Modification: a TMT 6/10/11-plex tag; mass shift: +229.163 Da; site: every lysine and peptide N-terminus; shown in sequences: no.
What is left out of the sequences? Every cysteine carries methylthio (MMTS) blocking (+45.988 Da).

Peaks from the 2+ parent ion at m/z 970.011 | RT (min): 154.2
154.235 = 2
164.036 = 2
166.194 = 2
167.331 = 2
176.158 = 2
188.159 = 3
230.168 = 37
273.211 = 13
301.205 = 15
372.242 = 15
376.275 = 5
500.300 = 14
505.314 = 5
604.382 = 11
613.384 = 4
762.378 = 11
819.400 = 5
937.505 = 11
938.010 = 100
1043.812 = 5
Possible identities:
#1 AAQLCGAGM[+15.9949]AAVVEK (99%)
Modifications: oxidation on M9
Intensity explained: 89%
Backbone bonds with an ion: 9 of 14
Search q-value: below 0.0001
Precursor neutral mass: 1938.007 Da
What each peak is:
* 230.168 = whole tag
* 273.211 = a(1)
* 301.205 = b(1)
* 372.242 = b(2)
* 376.275 = y(1)
* 500.300 = b(3)
* 505.314 = y(2)
* 604.382 = y(3)
* 613.384 = b(4)
* 762.378 = b(5)
* 819.400 = b(6)
* 938.010 = precursor-CH4SO++

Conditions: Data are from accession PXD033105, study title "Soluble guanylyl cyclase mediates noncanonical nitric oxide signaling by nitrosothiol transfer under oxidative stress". The study covers Mus musculus and Rattus norvegicus. Proteins were proteolysed with trypsin. Run on Q Exactive HF.